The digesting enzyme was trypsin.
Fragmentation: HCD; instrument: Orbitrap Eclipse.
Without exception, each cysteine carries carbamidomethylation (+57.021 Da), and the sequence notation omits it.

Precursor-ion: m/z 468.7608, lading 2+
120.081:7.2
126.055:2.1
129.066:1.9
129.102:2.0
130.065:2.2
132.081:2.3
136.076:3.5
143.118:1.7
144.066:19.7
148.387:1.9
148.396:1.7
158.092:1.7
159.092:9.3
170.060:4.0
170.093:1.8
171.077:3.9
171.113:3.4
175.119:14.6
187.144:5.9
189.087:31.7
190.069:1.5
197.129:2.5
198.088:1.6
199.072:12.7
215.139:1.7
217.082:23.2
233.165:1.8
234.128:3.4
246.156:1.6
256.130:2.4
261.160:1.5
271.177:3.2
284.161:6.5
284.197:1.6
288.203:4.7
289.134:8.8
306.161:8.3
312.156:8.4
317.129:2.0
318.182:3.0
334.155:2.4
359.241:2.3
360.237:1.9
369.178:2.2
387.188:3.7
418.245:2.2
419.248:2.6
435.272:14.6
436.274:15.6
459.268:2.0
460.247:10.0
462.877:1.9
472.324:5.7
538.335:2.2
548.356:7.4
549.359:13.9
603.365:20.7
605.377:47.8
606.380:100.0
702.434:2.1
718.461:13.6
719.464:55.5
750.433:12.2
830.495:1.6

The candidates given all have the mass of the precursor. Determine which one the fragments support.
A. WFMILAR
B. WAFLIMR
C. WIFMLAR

(A)

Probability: 99%
Assignments:
175.12 → y1
246.16 → y2
359.24 → y3
472.32 → y4
603.37 → y5
750.43 → y6
334.16 → b2
158.09 → y1-NH3
306.16 → a2
460.25 → p-NH3^2
120.08 → imm F
159.09 → imm W
Probable second peptide in the scan: DTLGLFLR/2 at m/z 467.77, with b2 217.08, y2 288.20, b4 387.19, y3 435.27, y4 548.36, y5 605.38, y6 718.46